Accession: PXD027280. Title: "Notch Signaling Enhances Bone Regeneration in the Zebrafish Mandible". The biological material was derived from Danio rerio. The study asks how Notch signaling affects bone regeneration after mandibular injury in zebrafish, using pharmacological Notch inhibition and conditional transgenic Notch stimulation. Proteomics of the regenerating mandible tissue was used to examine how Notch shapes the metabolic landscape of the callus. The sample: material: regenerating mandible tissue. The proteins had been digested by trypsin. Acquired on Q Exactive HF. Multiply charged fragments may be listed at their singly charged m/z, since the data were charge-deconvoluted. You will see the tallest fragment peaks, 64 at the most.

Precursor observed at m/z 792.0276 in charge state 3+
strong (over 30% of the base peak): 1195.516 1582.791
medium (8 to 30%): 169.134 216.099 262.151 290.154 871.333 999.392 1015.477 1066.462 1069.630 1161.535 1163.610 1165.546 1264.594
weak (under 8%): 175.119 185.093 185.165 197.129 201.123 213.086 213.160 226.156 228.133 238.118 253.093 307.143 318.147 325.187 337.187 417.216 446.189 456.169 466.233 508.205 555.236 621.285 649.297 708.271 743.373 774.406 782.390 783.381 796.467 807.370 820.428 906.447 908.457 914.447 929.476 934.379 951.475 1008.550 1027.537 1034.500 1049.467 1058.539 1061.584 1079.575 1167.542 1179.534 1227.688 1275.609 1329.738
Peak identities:
175.119 y1
262.151 y2
708.271 y6
871.333 y7
999.392 y8
1195.516 y10
216.099 b2
508.205 b4
621.285 b5
1066.462 b9
1179.534 b10
1161.535 b10-H2O
325.187 internal PVQ
446.189 internal STEQ
Sequences that fit:
1. SQYELSTEQIPVQYNC[Carbamidomethyl]GDSR - very strong, 99%
PTMs: carbamidomethylation on C16; Theoretical neutral mass: 2373.0543 Da; Error: +2.8 ppm; Bond coverage: 10 of 19; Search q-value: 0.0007; Species: Danio rerio; Neutral mass: 2373.061 Da; Order not fixed by the main ion series: S1-Q2, Y3-E4, S6-Q9, P11-V12, N15-D18